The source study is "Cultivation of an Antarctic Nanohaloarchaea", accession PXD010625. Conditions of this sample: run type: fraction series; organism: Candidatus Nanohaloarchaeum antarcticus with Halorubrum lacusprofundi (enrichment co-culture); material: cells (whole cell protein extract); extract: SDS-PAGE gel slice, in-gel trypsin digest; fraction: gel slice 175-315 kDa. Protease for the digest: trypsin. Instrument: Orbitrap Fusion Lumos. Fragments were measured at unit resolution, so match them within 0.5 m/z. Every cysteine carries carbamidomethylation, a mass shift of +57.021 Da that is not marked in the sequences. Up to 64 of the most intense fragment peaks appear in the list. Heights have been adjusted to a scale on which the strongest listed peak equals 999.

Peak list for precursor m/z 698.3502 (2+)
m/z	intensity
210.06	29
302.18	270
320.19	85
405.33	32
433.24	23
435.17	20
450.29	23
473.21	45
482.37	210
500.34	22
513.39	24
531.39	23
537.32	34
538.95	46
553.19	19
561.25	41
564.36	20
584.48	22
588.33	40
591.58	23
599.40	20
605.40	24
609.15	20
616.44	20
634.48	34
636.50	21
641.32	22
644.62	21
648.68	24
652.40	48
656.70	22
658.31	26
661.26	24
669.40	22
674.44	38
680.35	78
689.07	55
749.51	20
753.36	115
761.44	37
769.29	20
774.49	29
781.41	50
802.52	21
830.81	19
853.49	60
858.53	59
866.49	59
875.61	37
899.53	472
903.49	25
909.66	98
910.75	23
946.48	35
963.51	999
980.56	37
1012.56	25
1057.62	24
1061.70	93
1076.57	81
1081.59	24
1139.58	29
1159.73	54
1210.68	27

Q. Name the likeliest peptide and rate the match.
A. ATFLPLTDM(ox)SQR
Est. probability: 99%
Other candidates: none

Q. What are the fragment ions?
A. 302.18 b3-H2O | 320.19 b3 | 405.33 a4 | 433.24 b4 | 482.37 y8++ | 537.32 y4 | 538.95 y9++ | 652.40 y5 | 753.36 y6 | 866.49 y7 | 946.48 y8-NH3 | 963.51 y8 | 1076.57 y9

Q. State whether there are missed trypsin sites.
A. Missed cleavages: none.

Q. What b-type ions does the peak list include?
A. b3 and b4.

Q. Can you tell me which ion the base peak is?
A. m/z 963.51 = y8; the last 8 residues (PLTDMSQR), charge 1+.

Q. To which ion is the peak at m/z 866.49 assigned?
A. The signal at m/z 866.49 is annotated y7: the last 7 residues (LTDMSQR), charge 1+.